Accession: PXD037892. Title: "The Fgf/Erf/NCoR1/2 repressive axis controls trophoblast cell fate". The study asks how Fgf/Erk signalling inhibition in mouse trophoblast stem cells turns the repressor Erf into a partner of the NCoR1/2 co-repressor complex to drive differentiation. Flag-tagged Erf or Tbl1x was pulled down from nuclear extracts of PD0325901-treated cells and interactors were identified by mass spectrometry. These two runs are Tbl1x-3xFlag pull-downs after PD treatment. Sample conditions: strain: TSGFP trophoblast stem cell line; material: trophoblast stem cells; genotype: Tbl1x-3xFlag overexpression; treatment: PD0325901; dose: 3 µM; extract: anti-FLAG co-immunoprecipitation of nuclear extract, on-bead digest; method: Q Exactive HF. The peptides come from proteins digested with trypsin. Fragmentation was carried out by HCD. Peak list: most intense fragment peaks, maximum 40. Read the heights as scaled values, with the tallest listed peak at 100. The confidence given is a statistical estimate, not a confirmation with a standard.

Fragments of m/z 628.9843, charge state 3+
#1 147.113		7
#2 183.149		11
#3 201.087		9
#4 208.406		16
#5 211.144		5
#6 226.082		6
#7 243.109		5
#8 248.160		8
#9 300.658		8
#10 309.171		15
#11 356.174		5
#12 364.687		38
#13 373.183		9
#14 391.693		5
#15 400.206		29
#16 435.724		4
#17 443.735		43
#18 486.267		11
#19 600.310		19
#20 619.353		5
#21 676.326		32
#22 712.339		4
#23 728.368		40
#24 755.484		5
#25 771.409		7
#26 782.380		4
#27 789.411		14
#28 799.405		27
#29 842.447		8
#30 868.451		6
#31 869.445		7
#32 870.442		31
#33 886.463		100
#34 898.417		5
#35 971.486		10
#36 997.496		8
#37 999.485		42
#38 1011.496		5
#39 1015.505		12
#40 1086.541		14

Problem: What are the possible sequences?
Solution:
#1 RSELNQAAEPLGNQETK, 0.99

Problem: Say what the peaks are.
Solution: y1 (147.113) | y2 (248.160) | y6 (676.326) | y7 (789.411) | y8 (886.463) | y8^2+ (443.735) | y9 (1015.505) | y10 (1086.541) | b3 (373.183) | b4 (486.267) | b5 (600.310) | b5^2+ (300.658) | b6 (728.368) | b6^2+ (364.687) | b7 (799.405) | b7^2+ (400.206) | b8 (870.442) | b8^2+ (435.724) | b9 (999.485) | y8-H2O (868.451) | y9-H2O (997.496) | b6-NH3^2+ (356.174) | b7-NH3 (782.380) | b7-NH3^2+ (391.693) | a7 (771.409) | a8 (842.447) | a9 (971.486) | internal PL-CO (183.149) | internal AE (201.087) | internal PL (211.144) | internal NQ (243.109)

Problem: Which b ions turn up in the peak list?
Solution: b3, b4, b5, b6, b7, b8 and b9.

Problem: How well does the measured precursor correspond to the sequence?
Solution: Taking 628.9852 as the calculated m/z, the error equals -1.4 ppm.